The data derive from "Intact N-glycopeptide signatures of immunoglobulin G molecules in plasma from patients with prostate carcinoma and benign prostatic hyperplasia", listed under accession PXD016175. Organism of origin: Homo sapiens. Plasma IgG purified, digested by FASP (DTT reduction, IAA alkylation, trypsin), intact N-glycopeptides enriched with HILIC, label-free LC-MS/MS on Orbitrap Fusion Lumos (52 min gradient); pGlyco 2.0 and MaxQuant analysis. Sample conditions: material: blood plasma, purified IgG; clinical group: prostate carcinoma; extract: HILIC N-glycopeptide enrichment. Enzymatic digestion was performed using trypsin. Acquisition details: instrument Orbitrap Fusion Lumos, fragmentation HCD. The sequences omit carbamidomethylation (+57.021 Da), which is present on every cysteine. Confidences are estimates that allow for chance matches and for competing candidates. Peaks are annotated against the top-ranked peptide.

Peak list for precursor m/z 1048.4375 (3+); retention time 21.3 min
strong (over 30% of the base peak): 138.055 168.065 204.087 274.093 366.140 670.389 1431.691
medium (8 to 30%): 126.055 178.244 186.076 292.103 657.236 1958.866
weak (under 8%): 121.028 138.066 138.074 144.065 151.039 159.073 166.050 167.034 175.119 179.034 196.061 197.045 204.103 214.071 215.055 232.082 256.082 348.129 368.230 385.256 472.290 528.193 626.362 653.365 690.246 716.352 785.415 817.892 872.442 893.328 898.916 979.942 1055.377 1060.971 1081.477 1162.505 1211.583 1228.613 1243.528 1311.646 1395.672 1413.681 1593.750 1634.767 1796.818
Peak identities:
138.055	HexNAc fragment oxonium
144.065	HexNAc fragment oxonium
168.065	HexNAc-2H2O oxonium
175.119	y1+
186.076	HexNAc-H2O oxonium
204.087	HexNAc oxonium
274.093	NeuAc-H2O oxonium
292.103	NeuAc oxonium
366.140	HexHexNAc oxonium
368.230	y3-NH3+
385.256	y3+
472.290	y4+
528.193	Hex2HexNAc oxonium
653.365	y6-NH3+
657.236	HexHexNAcNeuAc oxonium
670.389	y6+
716.352	Y1++
785.415	y7+
817.892	Y2++
872.442	y8+
898.916	Y3++
979.942	Y4++
1060.971	Y5++
1228.613	Y0+
1431.691	Y1+
1634.767	Y2+
1796.818	Y3+
1958.866	Y4+
Hits:
* EN[+1913.6770]ISDPTSPLR selected as M+1	good, 90%
Monoisotopic mass: 3141.2866 Da
Intensity explained: 86%
Backbone bonds with an ion: 6 of 10
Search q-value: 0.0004
Source protein: Immunoglobulin J chain (JCHAIN, P01591)
Precursor neutral mass: 3142.291 Da (M+1 peak)
Order taken from the database: E1-I3, P6-T7, P9-L10